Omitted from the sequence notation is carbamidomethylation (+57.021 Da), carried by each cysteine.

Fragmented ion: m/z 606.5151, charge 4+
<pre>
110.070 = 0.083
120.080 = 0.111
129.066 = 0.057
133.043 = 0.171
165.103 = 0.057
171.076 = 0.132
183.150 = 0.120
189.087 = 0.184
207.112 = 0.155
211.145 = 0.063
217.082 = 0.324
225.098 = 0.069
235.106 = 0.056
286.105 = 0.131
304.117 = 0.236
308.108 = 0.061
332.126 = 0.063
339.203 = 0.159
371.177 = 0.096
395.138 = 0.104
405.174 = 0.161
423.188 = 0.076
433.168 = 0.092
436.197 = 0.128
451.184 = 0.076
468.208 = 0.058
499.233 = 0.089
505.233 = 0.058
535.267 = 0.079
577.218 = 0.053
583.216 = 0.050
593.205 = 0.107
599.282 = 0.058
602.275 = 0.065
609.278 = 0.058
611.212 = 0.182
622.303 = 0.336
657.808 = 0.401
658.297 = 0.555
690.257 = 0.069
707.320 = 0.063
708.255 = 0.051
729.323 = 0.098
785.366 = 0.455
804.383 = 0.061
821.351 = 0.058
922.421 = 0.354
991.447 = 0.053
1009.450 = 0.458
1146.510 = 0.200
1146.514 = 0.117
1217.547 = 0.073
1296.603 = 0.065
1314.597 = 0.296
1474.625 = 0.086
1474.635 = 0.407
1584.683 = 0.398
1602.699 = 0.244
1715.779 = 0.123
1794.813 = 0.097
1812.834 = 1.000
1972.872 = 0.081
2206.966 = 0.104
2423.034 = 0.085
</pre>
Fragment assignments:
m/z 436.197: y3 +CTR
m/z 535.267: y4 +V
m/z 622.303: y5 +S
m/z 785.366: y6 +Y
m/z 922.421: y7 +H
m/z 1009.450: y8 +S
m/z 505.233: y8++
m/z 1146.510: y9 +H
m/z 1217.547: y10 +A
m/z 609.278: y10++
m/z 1314.597: y11 +P
m/z 657.808: y11++
m/z 1474.635: y12 +C
m/z 1602.699: y13 +Q
m/z 1715.779: y14 +L
m/z 1812.834: y15 +P
m/z 1972.872: y16 +C
m/z 658.297: y16+++
m/z 707.320: y17+++ +F
m/z 2206.966: y18 +S
m/z 217.082: b2 +TD
m/z 304.117: b3 +S
m/z 451.184: b4 +F
m/z 611.212: b5 +C
m/z 708.255: b6 +P
m/z 821.351: b7 +L
m/z 991.447: y8-H2O
m/z 1296.603: y11-H2O
m/z 1584.683: y13-H2O
m/z 1794.813: y15-H2O
m/z 286.105: b3-H2O
m/z 433.168: b4-H2O
m/z 593.205: b5-H2O
m/z 690.257: b6-H2O
m/z 189.087: a2
m/z 423.188: a4
m/z 583.216: a5
m/z 2423.034: prec
m/z 183.150: internal PL-CO
m/z 207.112: internal SF-CO
m/z 211.145: internal PL
m/z 225.098: internal HS
m/z 235.106: internal SF
m/z 308.108: internal FC
m/z 339.203: internal PLQ
m/z 371.177: internal CPL
m/z 395.138: internal SFC
m/z 499.233: internal CPLQ
m/z 110.070: immonium H
m/z 120.080: immonium F
m/z 133.043: immonium C(cam)
Candidates, best first:
1. TDSFCPLQCPAHSHYSVCTR [very high]
Modified residues: only the fixed ones; Chemical formula: C101H151N31O33S3; Mass error: +2.5 ppm; Explained intensity: 90%; Bonds covered: 16 of 19; Observed mass: 2422.031 Da

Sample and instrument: Organism: Sus scrofa domesticus. Experimental condition: material: spermatozoa. Digestion protease: trypsin. These spectra were measured on TripleTOF 5600.